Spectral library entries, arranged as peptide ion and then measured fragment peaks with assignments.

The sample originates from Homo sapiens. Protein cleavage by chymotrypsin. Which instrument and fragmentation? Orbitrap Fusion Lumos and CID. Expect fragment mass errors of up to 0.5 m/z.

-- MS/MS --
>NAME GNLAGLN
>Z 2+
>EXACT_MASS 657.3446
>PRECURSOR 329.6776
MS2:
120.19: 23 | 133.13: 226 [y1] | 143.11: 16 | 166.14: 11 | 171.18: 20 | 172.20: 61 [b2] |
198.15: 13 | 219.20: 20 | 228.19: 10 | 240.26: 21 | 242.21: 16 | 243.19: 22 |
246.17: 43 [y2] | 247.19: 14 | 253.08: 10 | 257.23: 62 [a3] | 258.15: 21 | 282.33: 11 |
283.21: 11 | 284.19: 21 | 285.20: 372 [b3] | 286.14: 69 | 287.18: 12 | 293.31: 16 |
294.18: 15 | 301.21: 26 | 302.35: 53 | 303.22: 839 [y3] | 304.19: 100 | 306.47: 15 |
308.83: 16 | 310.37: 12 | 311.21: 144 | 312.18: 178 | 313.14: 36 | 314.93: 23 |
319.93: 19 | 320.69: 154 [p-H2O(2+)] | 321.32: 128 | 338.23: 12 | 339.20: 65 [b4-NH3] | 340.10: 10 |
356.20: 999 [b4] | 357.18: 160 | 358.18: 14 | 372.39: 98 | 374.23: 554 [y4] | 375.20: 88 [y4 M+1] |
387.13: 10 | 396.23: 17 | 409.92: 127 | 412.41: 17 | 413.22: 51 [b5] | 421.73: 11 |
487.23: 59 [y5] | 488.30: 15 [y5 M+1] | 508.29: 12 | 509.30: 174 [b6-NH3] | 510.29: 35 [b6-NH3 M+1] | 525.42: 10 |
526.28: 337 [b6] | 527.29: 86 [b6 M+1]
Match probability: 0.99